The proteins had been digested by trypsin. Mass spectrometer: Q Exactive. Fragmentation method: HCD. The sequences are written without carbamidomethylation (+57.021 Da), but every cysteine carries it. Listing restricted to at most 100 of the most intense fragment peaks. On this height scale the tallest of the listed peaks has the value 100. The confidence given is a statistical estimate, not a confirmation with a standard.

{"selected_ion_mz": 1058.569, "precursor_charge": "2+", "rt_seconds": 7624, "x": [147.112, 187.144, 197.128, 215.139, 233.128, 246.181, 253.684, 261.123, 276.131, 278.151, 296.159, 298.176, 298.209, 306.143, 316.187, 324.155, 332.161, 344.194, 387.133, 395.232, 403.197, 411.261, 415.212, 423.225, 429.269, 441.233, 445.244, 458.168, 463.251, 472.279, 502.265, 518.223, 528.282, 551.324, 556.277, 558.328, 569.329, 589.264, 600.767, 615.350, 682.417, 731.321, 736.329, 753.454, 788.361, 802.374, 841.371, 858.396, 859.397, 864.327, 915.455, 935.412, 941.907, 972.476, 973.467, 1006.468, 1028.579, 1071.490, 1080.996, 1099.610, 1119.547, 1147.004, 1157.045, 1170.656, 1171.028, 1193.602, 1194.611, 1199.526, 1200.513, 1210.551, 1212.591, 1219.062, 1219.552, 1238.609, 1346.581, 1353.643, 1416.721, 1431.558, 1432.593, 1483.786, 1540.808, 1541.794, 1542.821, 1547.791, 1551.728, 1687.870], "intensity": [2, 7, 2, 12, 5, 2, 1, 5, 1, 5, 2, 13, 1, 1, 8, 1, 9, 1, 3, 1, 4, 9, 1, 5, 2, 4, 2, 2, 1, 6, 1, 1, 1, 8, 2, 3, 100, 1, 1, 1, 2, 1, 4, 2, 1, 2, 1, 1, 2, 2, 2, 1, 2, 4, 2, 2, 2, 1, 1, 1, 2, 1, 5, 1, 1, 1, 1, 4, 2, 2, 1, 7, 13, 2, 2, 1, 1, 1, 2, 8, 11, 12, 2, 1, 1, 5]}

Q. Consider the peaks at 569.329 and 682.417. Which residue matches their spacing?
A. The two peaks differ by 113.088; this matches leucine or isoleucine (L/I), residue mass 113.084.

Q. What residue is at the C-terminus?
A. K = lysine.

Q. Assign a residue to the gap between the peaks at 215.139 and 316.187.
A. The residue matching the gap of 101.048 is threonine (T), residue mass 101.048.

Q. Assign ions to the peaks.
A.
  147.112 y1
  187.144 a2
  197.128 b2-H2O
  215.139 b2
  246.181 y2
  298.176 b3-H2O
  306.143 int(PPE-H2O)
  316.187 b3
  324.155 int(PPE)
  403.197 int(FGPT)
  411.261 b4-H2O
  423.225 int(PPEV)
  429.269 b4
  472.279 y4
  551.324 y5-H2O
  558.328 b5-H2O
  569.329 y5
  615.350 b6-H2O
  682.417 y6
  753.454 y7
  1028.579 y9
  1099.610 y10
  1170.656 y11
  1416.721 b14-H2O
  1483.786 y14
  1540.808 y15
  1547.791 b15
  1687.870 y16

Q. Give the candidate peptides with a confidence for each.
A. TLTLFGPTDAAFQAIPPEVK
Match probability: 99%

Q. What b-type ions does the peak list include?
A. b2, b3, b4 and b15.